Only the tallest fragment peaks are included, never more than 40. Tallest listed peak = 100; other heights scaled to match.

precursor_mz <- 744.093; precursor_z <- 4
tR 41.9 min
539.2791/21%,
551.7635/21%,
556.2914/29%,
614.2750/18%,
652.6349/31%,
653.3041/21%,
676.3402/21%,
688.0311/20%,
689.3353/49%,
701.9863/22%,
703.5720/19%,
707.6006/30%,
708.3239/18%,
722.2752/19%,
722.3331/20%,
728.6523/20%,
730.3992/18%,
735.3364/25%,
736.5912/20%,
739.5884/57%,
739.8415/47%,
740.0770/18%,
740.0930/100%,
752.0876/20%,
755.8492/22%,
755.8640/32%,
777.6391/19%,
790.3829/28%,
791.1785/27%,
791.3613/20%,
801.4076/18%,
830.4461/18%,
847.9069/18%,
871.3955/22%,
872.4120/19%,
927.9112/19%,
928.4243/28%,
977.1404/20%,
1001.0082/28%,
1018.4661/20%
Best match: EWQRGDVFTC[Carbamidomethyl]SVMHEALHNHYTQK
Assignment confidence: probable, 90%
Modifications: carbamidomethylation on C10
Calculated mass: 2972.3446 Da
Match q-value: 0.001
Observed mass: 2972.343 Da
Cleavage: one end was not made by the enzyme
Identified fragments: 740.0930: precursor-NH3++++ isotope | 739.5884: precursor-H2O++++ | 689.3353: y11++ | 739.8415: precursor-NH3++++ | 652.6349: y16+++ | 556.2914: y9++ | 790.3829: y6 | 871.3955: b7 | 676.3402: y5 | 539.2791: y4 | 728.6523: b18+++ | 1018.4661: b8 | 927.9112: y15++ | 847.9069: y14++

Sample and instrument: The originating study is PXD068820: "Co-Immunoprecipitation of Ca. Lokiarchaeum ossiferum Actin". The biological material was derived from Candidatus Lokiarchaeum ossiferum. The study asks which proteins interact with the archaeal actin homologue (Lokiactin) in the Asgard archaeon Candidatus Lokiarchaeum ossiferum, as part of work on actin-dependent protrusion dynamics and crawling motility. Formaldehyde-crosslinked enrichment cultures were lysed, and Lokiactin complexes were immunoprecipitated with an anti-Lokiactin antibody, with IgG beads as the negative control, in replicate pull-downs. Sample details: material: formaldehyde-crosslinked cell lysate; treatment: anti-Lokiactin antibody pull-down; extract: immunoprecipitation, on-bead digest. The digestion used trypsin. Run on timsTOF HT.